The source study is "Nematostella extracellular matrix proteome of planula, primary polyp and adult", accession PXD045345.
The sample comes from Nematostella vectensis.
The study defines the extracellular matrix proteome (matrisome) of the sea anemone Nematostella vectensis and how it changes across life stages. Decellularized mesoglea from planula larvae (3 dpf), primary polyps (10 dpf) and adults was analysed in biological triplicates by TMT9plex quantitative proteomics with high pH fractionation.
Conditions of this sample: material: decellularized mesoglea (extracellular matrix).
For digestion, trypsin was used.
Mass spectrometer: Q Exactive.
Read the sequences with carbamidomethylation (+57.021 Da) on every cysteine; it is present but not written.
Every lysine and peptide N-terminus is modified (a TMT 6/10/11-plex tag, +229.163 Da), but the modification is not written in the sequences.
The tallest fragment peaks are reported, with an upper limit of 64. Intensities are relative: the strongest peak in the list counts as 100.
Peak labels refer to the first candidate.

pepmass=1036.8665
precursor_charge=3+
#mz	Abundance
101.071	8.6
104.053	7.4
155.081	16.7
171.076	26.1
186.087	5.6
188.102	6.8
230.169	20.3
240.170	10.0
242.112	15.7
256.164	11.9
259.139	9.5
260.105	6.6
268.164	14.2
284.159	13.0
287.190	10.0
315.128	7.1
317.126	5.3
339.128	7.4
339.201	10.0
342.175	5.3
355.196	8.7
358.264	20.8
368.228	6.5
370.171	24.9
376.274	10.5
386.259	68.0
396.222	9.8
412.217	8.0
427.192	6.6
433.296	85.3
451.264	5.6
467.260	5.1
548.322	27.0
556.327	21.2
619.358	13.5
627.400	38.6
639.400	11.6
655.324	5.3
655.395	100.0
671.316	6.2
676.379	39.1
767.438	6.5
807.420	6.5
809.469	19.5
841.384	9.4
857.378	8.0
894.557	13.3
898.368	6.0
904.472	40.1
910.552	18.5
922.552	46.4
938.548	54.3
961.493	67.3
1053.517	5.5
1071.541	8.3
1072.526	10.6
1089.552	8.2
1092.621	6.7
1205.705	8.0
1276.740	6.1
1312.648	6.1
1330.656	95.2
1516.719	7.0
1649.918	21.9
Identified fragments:
655.395,b(5)
1330.656,y(12)
433.296,y(2)
386.259,b(2)
961.493,y(8)
922.552,b(8)
904.472,y(7)
676.379,y(5)
627.400,a(5)
548.322,y(3)
171.076,int. P[+15.9949]G
370.171,int. P[+15.9949]GAQ
556.327,b(4)
358.264,a(2)
230.169,tag ion
809.469,b(7)
155.081,int. PG
242.112,int. P[+15.9949]GA
268.164,int. PGI
619.358,y(4)
894.557,a(8)
284.159,int. GIP[+15.9949]
1072.526,y(9)-NH3
376.274,y(1)
287.190,b(1)
355.196,int. P[+15.9949]GLA
101.071,Q immonium
1071.541,y(9)-H2O
1089.552,y(9)
412.217,int. P[+15.9949]GLAG
1205.705,b(11)
104.053,M immonium
315.128,int. QGE
1516.719,y(14)
1092.621,b(10)
260.105,int. MQ
427.192,int. P[+15.9949]GAQG
807.420,y(6)
1276.740,b(12)
1312.648,y(12)-H2O
186.087,int. QG
317.126,int. GMQ
ID: GVP[+15.9949]GVPGIP[+15.9949]GLAGMQGEP[+15.9949]GAQGPMGADGK, 70%
Neutral mass: 3107.578 Da